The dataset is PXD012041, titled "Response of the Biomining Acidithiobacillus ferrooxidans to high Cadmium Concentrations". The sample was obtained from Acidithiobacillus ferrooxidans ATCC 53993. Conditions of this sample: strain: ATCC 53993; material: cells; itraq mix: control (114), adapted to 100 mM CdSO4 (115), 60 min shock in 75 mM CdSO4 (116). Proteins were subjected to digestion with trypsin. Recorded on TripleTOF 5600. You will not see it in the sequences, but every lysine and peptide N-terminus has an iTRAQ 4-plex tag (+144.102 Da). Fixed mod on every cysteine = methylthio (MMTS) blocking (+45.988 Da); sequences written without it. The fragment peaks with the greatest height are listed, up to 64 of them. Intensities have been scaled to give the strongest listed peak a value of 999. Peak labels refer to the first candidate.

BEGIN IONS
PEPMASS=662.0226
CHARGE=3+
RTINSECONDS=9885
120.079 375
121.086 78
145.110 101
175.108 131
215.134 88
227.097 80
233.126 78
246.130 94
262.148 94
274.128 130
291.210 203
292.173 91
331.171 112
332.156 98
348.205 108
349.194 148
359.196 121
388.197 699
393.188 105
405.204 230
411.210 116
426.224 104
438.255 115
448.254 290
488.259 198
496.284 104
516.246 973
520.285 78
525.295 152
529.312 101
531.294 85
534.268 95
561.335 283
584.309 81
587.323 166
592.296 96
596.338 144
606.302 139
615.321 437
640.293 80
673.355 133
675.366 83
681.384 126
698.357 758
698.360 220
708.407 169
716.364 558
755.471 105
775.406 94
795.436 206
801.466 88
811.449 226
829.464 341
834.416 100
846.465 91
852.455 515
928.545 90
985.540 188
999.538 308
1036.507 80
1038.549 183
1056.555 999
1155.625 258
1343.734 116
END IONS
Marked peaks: 120.08 = F immonium, 145.11 = whole tag, 262.15 = y2, 331.17 = y3-H2O, 332.16 = y3-NH3, 388.20 = b3, 448.25 = y4, 488.26 = a4, 516.25 = b4, 561.34 = y5, 587.32 = a5, 615.32 = b5, 698.36 = b6-H2O, 708.41 = y6, 716.36 = b6, 795.44 = y7, 811.45 = b7-H2O, 829.46 = b7, 852.46 = y8, 985.54 = b9, 999.54 = y9, 1038.55 = y10-H2O, 1056.56 = y10, 1155.63 = y11
Assignment: AGDQVTLVGFGSFLVSSR
Probability correct: 99%
Formula: C86[13C]3H142N23[15N]O27
Error: -4.4 ppm
Backbone bonds with an ion: 13 of 17
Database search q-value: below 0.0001
Source protein: HU family DNA-binding protein (DN052_02410, A0A2W1K655)
Protein positions: 38-55
Species: Acidithiobacillus ferrooxidans
Measured neutral mass: 1983.046 Da